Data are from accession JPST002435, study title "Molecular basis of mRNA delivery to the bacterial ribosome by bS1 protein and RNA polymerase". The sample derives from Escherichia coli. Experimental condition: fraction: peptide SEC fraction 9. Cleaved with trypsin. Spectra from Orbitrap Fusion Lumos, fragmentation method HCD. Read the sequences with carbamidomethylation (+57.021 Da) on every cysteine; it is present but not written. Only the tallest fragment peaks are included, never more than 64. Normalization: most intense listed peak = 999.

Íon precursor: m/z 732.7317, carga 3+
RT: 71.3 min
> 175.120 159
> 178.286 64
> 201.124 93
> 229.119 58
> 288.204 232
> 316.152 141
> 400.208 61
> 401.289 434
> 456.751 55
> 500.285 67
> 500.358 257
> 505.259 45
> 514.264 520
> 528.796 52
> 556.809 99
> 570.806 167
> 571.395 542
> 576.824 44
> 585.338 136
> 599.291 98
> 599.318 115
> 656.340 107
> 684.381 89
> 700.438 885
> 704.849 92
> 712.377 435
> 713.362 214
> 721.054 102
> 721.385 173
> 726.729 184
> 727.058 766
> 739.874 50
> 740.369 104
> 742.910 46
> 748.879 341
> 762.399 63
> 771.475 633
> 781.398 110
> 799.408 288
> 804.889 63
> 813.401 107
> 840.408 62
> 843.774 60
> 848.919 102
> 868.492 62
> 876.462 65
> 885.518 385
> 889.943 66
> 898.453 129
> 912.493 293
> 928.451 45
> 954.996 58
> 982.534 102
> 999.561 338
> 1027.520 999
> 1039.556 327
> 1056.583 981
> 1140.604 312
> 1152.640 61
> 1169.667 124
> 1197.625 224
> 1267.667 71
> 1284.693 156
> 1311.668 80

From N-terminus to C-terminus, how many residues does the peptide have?
20 amino acid residues.

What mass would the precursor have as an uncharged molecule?
2195.173 Da, obtained as 3 × (m/z − 1.00728).

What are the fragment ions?
y1 = 175.120, y2 = 288.204, y3 = 401.289, y4 = 500.358, y5 = 571.395, y6 = 700.438, y7 = 771.475, y8 = 885.518, y9 = 999.561, y9(2+) = 500.285, y10 = 1056.583, y10(2+) = 528.796, y11 = 1169.667, y11(2+) = 585.338, y12 = 1284.693, y14(2+) = 742.910, b5 = 599.291, b6 = 712.377, b7 = 799.408, b7(2+) = 400.208, b8 = 912.493, b8(2+) = 456.751, b9 = 1027.520, b9(2+) = 514.264, b10 = 1140.604, b10(2+) = 570.806, b11 = 1197.625, b11(2+) = 599.318, b12 = 1311.668, b12(2+) = 656.340, b13(2+) = 713.362, b14(2+) = 748.879, b15(2+) = 813.401, b16(2+) = 848.919, b17(2+) = 898.453, b18(2+) = 954.996, y8-17 = 868.492, y9-17 = 982.534, y10-17 = 1039.556, y11-17 = 1152.640, y11-17(2+) = 576.824, y12-17 = 1267.667, b7-18 = 781.398, b9-18(2+) = 505.259, b13-17(2+) = 704.849, b14-18(2+) = 739.874, b14-17(2+) = 740.369, b15-17(2+) = 804.889, b16-17(2+) = 840.408, b17-17(2+) = 889.943, a6 = 684.381, p-18(3+) = 726.729, p-17(3+) = 727.058, int IS = 201.124, int LD = 229.119, int SLD = 316.152

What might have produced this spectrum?
VNRDNISLDLGNNAEAVILR
Posterior probability: 99%
Lower-ranked matches: none

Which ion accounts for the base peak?
You are looking at b9 at m/z 1027.520, which corresponds to the first 9 residues (VNRDNISLD), charge 1+.

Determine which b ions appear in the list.
b5, b6, b7, b8, b9, b10, b11, b12, b13, b14, b15, b16, b17 and b18.

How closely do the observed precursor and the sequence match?
The deviation from the calculated m/z of 732.7292 is +3.4 ppm.